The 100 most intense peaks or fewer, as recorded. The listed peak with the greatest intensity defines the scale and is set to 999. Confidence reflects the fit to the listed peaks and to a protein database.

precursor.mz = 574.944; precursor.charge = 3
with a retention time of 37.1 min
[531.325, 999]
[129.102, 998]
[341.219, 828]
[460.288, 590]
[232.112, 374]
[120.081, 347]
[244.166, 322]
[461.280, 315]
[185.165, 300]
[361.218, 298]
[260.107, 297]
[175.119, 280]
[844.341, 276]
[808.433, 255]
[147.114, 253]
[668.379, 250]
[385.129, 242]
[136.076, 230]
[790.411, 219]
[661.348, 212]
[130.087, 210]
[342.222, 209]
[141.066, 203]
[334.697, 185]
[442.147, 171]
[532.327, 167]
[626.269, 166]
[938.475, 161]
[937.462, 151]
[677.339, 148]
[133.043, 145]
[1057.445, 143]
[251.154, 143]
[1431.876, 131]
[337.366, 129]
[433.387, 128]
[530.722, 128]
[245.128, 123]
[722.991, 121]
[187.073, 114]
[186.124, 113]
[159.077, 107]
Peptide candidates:
1. SC[+57.0215]H[+57.0215]LAM[+15.9949]APNHAVVSR: 0.45
2. [+57.0215]-SC[+57.0215]HLAM[+15.9949]APNHAVVSR: 0.25
3. none of these: 0.30
Peaks accounted for, assuming the first: 133.043 immonium C(cam), 175.119 y1, 245.128 y2-NH3, 334.697 y6²⁺, 361.218 y3, 442.147 b3, 460.288 y4, 531.325 y5, 532.327 y5 iso1, 626.269 b5, 668.379 y6, 844.341 b7

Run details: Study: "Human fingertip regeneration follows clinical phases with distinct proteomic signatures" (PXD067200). Organism(s): Homo sapiens. Experimental condition: material: wound fluid; clinical group: fingertip amputation wound; treatment: silicone finger cap. The proteins underwent trypsin digestion. Measured on Q Exactive HF.